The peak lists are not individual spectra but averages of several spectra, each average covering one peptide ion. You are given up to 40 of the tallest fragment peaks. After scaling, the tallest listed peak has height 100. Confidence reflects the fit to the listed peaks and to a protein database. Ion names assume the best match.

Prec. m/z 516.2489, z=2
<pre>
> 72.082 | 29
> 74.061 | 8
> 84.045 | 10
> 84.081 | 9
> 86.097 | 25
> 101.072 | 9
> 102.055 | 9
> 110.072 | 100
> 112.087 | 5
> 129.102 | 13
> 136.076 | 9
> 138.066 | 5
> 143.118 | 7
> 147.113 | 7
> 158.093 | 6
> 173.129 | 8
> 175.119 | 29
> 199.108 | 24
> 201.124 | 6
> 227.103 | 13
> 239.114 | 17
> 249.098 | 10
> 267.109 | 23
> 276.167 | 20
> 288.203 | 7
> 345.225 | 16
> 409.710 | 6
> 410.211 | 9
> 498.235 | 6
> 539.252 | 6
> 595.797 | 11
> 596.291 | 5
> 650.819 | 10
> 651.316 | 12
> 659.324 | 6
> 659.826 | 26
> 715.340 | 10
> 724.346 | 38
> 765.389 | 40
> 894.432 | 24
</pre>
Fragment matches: imm V at 72.082, imm T at 74.061, imm H at 110.072, imm R-NH3 at 112.087, y1-NH3 at 158.093, y1 at 175.119, a2 at 239.114, b2-H2O at 249.098, b2 at 267.109, y3 at 345.225, y7 at 765.389, y8 at 894.432
Candidates, best first:
- HQ[Deamidated]GTFDVAR [0.99]
Mods: deamidation on Q2 | Share of listed intensity explained: 49% | From protein: Periplasmic oligopeptide-binding protein OppA (oppA, P23843) | Organism: Escherichia coli

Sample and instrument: The sample was obtained from Escherichia coli. Fragmentation mode: HCD.